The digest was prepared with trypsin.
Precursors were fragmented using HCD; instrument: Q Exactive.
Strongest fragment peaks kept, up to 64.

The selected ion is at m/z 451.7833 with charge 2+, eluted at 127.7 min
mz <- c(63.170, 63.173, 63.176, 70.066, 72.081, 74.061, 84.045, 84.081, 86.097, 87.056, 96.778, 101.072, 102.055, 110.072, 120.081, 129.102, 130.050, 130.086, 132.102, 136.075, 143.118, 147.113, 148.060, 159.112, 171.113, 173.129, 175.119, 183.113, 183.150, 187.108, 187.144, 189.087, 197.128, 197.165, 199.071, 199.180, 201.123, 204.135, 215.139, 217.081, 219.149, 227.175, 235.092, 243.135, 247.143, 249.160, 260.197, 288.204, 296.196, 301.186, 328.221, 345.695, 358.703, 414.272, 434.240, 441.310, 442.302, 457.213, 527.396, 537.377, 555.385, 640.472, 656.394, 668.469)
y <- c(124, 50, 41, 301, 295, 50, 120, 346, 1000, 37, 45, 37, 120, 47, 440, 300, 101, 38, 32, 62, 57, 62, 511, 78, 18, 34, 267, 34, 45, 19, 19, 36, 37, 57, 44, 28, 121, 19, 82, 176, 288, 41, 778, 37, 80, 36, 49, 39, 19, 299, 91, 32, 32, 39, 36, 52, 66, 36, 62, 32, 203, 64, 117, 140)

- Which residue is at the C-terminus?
  E, that is, glutamate.

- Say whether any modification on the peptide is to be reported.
  None to report.

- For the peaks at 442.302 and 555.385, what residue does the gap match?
  Here the gap is 113.083, a match for leucine or isoleucine (L/I) with its residue mass of 113.084.

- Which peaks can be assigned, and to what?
  - 148.060: y1
- 235.092: y2
- 442.302: b4
- 555.385: b5
- 668.469: b6
- 130.050: y1-H2O
- 217.081: y2-H2O
- 537.377: b5-H2O
- 640.472: a6
- 173.129: internal-VT-CO
- 183.113: internal-VT-H2O
- 187.144: internal-TL-CO
- 197.128: internal-TL-H2O
- 199.180: internal-LL-CO
- 201.123: internal-VT
- 215.139: internal-TL
- 227.175: internal-LL
- 328.221: internal-TLL
- 441.310: internal-TLLI
- 72.081: Imm-V
- 74.061: Imm-T
- 84.045: Imm-E-H2O
- 84.081: Imm-K-NH3
- 86.097: Imm-L/I
- 102.055: Imm-E

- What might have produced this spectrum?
  KVTLLISE - 95%

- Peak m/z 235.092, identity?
  At m/z 235.092 the ion is y2, which denotes the last 2 residues (SE), charge 1+.

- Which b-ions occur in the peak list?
  b4, b5 and b6.

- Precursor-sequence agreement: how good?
  The mass error is +4.0 ppm, as the calculated m/z is 451.7815.